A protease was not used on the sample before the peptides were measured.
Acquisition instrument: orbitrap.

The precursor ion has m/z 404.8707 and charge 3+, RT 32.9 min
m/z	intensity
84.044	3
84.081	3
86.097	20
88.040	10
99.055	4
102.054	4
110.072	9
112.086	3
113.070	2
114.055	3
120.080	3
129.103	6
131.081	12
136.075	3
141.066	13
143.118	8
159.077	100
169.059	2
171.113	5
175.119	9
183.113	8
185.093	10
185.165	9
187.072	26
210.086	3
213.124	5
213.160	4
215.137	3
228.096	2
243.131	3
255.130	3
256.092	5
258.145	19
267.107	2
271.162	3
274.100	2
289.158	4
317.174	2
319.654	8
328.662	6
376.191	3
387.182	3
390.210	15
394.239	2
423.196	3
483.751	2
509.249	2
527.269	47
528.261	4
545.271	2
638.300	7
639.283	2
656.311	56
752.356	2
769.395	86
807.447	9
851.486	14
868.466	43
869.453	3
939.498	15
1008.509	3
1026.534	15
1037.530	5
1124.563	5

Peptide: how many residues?
It contains 11 residues.

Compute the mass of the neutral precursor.
Using (m/z − 1.00728) × 3, the mass is 1211.590 Da.

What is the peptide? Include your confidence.
1) DASAVIEHTNR (prob. 99%)

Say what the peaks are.
- immonium E-H2O, 84.044
- immonium L/I, 86.097
- a1, 88.040
- immonium E, 102.054
- immonium H, 110.072
- immonium R-NH3, 112.086
- AV-CO internal, 143.118
- a2, 159.077
- b2-H2O, 169.059
- AV internal, 171.113
- y1, 175.119
- VI-CO internal, 185.165
- b2, 187.072
- VI internal, 213.160
- y4-H2O^2+, 255.130
- b3-H2O, 256.092
- SAV internal, 258.145
- EH internal, 267.107
- b3, 274.100
- y5-H2O^2+, 319.654
- y5^2+, 328.662
- y3, 390.210
- y4, 527.269
- y5-H2O, 638.300
- y5-NH3, 639.283
- y5, 656.311
- y6, 769.395
- y7, 868.466
- y8, 939.498
- y9, 1026.534

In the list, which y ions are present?
y1, y3, y4, y5, y6, y7, y8 and y9.

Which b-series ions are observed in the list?
b2 and b3.

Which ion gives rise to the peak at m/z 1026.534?
At m/z 1026.534: y9, corresponding to the last 9 residues (SAVIEHTNR), charge 1+.